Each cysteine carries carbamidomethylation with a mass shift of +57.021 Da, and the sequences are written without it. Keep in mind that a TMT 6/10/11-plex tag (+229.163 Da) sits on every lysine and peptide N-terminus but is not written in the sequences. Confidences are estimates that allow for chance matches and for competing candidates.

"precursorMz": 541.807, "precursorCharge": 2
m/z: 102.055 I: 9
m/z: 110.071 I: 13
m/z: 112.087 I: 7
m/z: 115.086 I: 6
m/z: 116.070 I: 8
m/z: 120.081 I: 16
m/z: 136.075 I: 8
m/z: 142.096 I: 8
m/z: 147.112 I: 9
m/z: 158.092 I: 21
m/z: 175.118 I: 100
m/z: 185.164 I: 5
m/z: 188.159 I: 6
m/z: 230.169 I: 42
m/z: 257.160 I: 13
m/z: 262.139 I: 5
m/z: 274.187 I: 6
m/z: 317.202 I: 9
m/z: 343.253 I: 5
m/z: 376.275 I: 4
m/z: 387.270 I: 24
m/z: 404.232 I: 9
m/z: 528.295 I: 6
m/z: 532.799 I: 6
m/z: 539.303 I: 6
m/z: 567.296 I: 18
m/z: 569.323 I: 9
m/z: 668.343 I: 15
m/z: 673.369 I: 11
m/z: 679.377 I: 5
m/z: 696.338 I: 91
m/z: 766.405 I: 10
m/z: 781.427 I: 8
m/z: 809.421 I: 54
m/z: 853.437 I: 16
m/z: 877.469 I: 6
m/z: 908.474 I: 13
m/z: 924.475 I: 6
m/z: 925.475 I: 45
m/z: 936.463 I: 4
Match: SSYELVR
How sure: almost certain, 99%
Modified residues: only the fixed ones; Share of listed intensity explained: 70%; Bond coverage: 6 of 6; Source protein: Amine oxidase (NEMVEDRAFT_v1g243223, A7S6L3); Residues: 420-426; Order not fixed by the main ion series: none
Fragment annotation:
m/z 102.055: imm. E
m/z 112.087: imm. R-NH3
m/z 136.075: imm. Y
m/z 158.092: y1-NH3
m/z 175.118: y1
m/z 230.169: tag ion
m/z 257.160: y2-NH3
m/z 274.187: y2
m/z 317.202: b1
m/z 387.270: y3
m/z 404.232: b2
m/z 532.799: p-H2O(2+)
m/z 539.303: a3
m/z 567.296: b3
m/z 668.343: a4
m/z 679.377: y5
m/z 696.338: b4
m/z 766.405: y6
m/z 781.427: a5
m/z 809.421: b5

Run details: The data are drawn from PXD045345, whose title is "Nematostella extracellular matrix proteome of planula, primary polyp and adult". Sample source (organism): Nematostella vectensis. Conditions of this sample: material: decellularized mesoglea (extracellular matrix). Proteolysis was carried out with trypsin. Acquisition was done on Q Exactive.